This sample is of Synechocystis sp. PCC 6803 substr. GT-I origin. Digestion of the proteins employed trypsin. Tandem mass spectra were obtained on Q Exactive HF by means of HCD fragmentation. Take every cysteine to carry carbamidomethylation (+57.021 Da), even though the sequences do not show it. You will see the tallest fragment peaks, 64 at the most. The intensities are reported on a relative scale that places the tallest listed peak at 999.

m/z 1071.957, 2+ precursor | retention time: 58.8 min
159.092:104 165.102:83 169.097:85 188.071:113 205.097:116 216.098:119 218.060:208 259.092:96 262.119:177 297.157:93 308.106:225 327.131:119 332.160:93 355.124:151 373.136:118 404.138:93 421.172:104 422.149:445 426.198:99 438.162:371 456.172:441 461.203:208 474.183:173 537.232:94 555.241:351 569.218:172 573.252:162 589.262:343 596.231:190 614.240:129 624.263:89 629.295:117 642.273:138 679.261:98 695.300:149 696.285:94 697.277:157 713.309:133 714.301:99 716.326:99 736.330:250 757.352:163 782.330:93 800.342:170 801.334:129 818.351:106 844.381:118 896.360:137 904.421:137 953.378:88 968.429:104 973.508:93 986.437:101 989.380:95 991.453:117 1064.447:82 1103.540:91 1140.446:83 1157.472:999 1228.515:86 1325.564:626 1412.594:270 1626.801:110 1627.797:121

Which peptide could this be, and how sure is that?
EENTVSASPAPAYEQFCGW
Assignment confidence: 99%
Runners-up: none found

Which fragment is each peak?
205.10: y(1); 262.12: y(2); 422.15: y(3); 569.22: y(4); 697.28: y(5); 989.38: y(7); 1157.47: y(9); 1228.52: y(10); 1325.56: y(11); 1412.59: y(12); 259.09: b(2); 373.14: b(3); 474.18: b(4); 573.25: b(5); 818.35: b(8); 986.44: b(10); 404.14: y(3)-H2O; 1140.45: y(9)-NH3; 355.12: b(3)-H2O; 456.17: b(4)-H2O; 555.24: b(5)-H2O; 642.27: b(6)-H2O; 713.31: b(7)-H2O; 714.30: b(7)-NH3; 800.34: b(8)-H2O; 801.33: b(8)-NH3; 968.43: b(10)-H2O; 169.10: internal-PA; 216.10: internal-NT; 218.06: internal-CG; 308.11: internal-FC; 332.16: internal-PAY; 421.17: internal-YEQ; 461.20: internal-PAYE; 589.26: internal-PAYEQ; 629.30: internal-PAPAYE; 736.33: internal-PAYEQF; 159.09: imm. W

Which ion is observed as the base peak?
At m/z 1157.472 the ion is y(9), which denotes the last 9 residues (PAYEQFCGW), charge 1+.

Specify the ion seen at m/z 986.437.
The ion at m/z 986.437 is b(10), corresponding to the first 10 residues (EENTVSASPA), charge 1+.

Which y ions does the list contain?
y1, y2, y3, y4, y5, y7, y9, y10, y11 and y12.

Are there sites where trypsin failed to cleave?
Count: 0.